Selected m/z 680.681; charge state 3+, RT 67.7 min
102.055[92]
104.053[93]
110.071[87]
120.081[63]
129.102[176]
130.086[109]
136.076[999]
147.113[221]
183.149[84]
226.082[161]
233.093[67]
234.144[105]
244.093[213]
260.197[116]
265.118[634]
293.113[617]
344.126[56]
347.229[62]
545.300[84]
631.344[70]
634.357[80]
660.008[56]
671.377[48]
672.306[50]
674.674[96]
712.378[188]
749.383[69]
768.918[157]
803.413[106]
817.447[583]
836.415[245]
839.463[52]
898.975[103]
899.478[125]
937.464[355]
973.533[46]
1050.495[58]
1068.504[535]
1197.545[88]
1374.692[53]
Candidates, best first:
- ENYPLYIRSTPTESELK (prob. 90%)
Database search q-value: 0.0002
Source protein: Trafficking protein particle complex subunit 2-like protein (Trappc2l, Q9JME7)
Location: 11-27
Organism: Mus musculus
Order not shown by the fragments: E1-N2, Y6-T10, P11-E15
Explained peaks: y1 147.113, y2 260.197, y7 803.413, y12(2+) 712.378, y13(2+) 768.918, y14(2+) 817.447, y14(3+) 545.300, y15(2+) 898.975, b2 244.093, y1-H2O 129.102, y1-NH3 130.086, b2-H2O 226.082, a1 102.055, parent-H2O(3+) 674.674, immonium Y 136.076, y15(2+) M+1 899.478
Likely co-fragmented peptide: YEMTSDTWLSK, 2+, precursor 680.81. Ions: y2 234.144, b2 293.113, y3 347.229, y5 634.357, y6 749.383, y7 836.415, y8 937.464, y9 1068.504, y10 1197.545

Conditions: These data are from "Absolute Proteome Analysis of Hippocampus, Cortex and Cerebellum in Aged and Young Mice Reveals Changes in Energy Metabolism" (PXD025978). Origin (species): Mus musculus. Sample conditions: strain: C57BL/10J; extract: SDS lysate, MED FASP LysC and trypsin digest. The digest was prepared with trypsin. Mass spectrometer: Q Exactive HF. Fragmentation method: HCD.